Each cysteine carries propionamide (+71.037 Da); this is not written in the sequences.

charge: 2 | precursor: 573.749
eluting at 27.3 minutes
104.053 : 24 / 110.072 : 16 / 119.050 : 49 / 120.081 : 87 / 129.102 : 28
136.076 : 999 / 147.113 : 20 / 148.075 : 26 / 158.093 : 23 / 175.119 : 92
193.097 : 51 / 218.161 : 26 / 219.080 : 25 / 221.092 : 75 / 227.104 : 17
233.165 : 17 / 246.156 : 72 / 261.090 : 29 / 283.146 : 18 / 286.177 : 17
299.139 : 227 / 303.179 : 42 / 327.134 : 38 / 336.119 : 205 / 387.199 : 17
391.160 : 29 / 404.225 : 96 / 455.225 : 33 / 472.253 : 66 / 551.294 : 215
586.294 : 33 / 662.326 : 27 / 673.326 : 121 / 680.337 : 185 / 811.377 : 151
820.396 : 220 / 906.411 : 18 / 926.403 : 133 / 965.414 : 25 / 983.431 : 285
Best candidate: YGDMEFTGAR
Estimated confidence: very high, 99%
Mods: none
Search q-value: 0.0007
Specificity: one end was not made by the enzyme
Assignments: y(1) +R at 175.119 | y(2) +A at 246.156 | y(3) +G at 303.179 | y(4) +T at 404.225 | y(5) +F at 551.294 | y(6) +E at 680.337 | y(7) +M at 811.377 | y(8) +D at 926.403 | y(9) +G at 983.431 | b(2) +YG at 221.092 | b(3) +D at 336.119 | y(1)-NH3 at 158.093 | y(4)-NH3 at 387.199 | y(6)-H2O at 662.326 | y(9)-H2O at 965.414 | a(2) at 193.097 | internal-ME at 261.090 | imm M at 104.053 | imm F at 120.081 | imm Y at 136.076

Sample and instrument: Protease used: trypsin. Mass spectrometer used: Q Exactive.